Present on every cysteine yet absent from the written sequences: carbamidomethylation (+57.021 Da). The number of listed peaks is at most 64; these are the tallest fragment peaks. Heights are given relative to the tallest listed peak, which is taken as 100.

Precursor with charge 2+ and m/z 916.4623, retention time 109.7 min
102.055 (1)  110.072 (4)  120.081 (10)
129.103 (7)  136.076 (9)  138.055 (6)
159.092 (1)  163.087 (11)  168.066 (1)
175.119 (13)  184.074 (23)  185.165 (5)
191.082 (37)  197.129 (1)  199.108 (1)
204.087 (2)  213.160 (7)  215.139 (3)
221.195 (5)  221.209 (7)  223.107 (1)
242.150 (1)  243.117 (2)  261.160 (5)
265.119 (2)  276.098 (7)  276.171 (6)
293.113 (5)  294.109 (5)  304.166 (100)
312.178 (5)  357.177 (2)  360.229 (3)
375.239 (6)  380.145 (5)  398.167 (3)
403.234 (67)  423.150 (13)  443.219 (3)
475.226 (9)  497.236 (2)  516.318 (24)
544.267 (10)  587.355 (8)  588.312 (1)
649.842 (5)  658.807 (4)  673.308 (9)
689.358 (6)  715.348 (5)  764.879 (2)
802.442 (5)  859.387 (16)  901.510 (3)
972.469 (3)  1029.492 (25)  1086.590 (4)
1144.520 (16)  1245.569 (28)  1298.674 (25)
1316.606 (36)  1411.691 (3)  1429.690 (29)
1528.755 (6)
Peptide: [Carbamyl]-FLVLATDGLWETMHR
Posterior probability: 0.99
Intensity explained: 74% | Protein: [Pyruvate dehydrogenase [acetyl-transferring]]-phosphatase 1, mitochondrial (PDP1, Q9P0J1) | Neutral mass: 1830.910 Da | Residues the ladder does not order: none
Ions assigned: 102.06 -> immonium E | 110.07 -> immonium H | 120.08 -> immonium F | 159.09 -> immonium W | 163.09 -> a1 | 175.12 -> y1 | 185.17 -> internal-LV-CO | 191.08 -> b1 | 213.16 -> internal-LV | 276.17 -> a2 | 304.17 -> b2 | 312.18 -> y2 | 375.24 -> a3 | 403.23 -> b3 | 443.22 -> y3 | 516.32 -> b4 | 544.27 -> y4 | 587.36 -> b5 | 658.81 -> y11(2+) | 673.31 -> y5 | 715.35 -> y12(2+) | 764.88 -> y13(2+) | 859.39 -> y6 | 972.47 -> y7 | 1029.49 -> y8 | 1144.52 -> y9 | 1245.57 -> y10 | 1316.61 -> y11 | 1411.69 -> y12-H2O | 1429.69 -> y12 | 1528.76 -> y13

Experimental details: The origin of the sample is Homo sapiens. Recorded for this sample: material: bladder tissue; method: LC-MS/MS, Q Exactive HF. Proteins were cut into peptides with trypsin. Fragmented by HCD.